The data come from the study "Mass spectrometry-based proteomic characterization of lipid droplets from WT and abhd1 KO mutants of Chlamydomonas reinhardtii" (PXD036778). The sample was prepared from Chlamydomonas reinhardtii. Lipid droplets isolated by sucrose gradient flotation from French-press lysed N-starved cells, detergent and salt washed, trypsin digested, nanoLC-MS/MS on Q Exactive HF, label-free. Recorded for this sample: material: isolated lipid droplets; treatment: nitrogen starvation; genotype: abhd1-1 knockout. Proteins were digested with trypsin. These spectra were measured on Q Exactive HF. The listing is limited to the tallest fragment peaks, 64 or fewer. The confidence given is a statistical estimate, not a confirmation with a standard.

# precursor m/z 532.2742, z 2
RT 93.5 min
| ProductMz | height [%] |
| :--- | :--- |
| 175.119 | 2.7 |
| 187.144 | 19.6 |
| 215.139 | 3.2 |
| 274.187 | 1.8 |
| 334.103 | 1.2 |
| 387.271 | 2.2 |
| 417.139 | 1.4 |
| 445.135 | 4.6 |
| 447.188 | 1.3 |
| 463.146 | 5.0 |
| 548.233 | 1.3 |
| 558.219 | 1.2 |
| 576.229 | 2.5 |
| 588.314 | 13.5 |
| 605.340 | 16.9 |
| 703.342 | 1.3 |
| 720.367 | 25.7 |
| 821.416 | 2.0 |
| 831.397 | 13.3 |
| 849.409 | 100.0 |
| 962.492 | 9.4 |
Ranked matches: {"TLEDW(diox)LVR": "highly likely, 90%"}
Modified residues: dioxidation on W5
Chemical formula: C47H74N12O16
Precursor mass error: -0.7 ppm
Explained intensity: 97%
Cleavages seen: 7 of 7
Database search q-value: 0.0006
Organism: Chlamydomonas reinhardtii
What each peak is:
m/z 175.119: y1
m/z 274.187: y2
m/z 387.271: y3
m/z 605.340: y4
m/z 720.367: y5
m/z 849.409: y6
m/z 962.492: y7
m/z 215.139: b2
m/z 588.314: y4-NH3
m/z 703.342: y5-NH3
m/z 831.397: y6-H2O
m/z 187.144: a2
m/z 334.103: int. DW(diox)
m/z 445.135: int. EDW(diox)-H2O
m/z 447.188: int. DW(diox)L
m/z 463.146: int. EDW(diox)
m/z 576.229: int. LEDW(diox)